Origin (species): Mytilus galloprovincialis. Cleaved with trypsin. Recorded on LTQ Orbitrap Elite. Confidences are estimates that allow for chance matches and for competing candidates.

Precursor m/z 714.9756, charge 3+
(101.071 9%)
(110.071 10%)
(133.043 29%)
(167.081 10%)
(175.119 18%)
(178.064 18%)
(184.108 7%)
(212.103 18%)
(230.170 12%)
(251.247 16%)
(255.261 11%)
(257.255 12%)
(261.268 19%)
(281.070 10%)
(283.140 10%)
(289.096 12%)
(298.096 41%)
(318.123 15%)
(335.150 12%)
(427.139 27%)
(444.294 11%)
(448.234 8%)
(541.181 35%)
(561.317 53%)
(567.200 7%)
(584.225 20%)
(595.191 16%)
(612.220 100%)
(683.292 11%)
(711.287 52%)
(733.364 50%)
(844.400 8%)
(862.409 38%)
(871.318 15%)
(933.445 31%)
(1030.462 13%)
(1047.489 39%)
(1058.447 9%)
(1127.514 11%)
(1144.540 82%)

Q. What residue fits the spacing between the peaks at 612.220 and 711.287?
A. The match is valine (V): gap 99.067, residue mass 99.068.

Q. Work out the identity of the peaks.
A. y1 +R = 175.119, y2 +C(+57.02) = 335.150, y3 +L = 448.234, y4 +L = 561.317, y6 +GD = 733.364, y7 +E = 862.409, y8 +A = 933.445, y9 +N = 1047.489, y10 +P = 1144.540, b2 +C(+57.02)H = 298.096, b3 +E = 427.139, b4 +N = 541.181, b5 +A = 612.220, b6 +V = 711.287, b7 +C(+57.02) = 871.318, y2-17 = 318.123, y7-18 = 844.400, y9-17 = 1030.462, y10-17 = 1127.514, b5-17 = 595.191, a1 = 133.043, a5 = 584.225, a6 = 683.292, internal-PN-28 = 184.108, internal-PN = 212.103, internal-PNA = 283.140, internal-C(+57.02)Q = 289.096, imm(Q) = 101.071, imm(H) = 110.071

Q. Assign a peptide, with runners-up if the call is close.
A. C(+57.02)HENAVC(+57.02)QPNAEGDLLC(+57.02)R, probability 0.99

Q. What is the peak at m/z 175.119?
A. m/z 175.119 is identified as y1, representing the last residue (R), charge 1+.

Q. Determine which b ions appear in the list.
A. b2, b3, b4, b5, b6 and b7.

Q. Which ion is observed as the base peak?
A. At m/z 612.220: b5, corresponding to the first 5 residues (CHENA), charge 1+.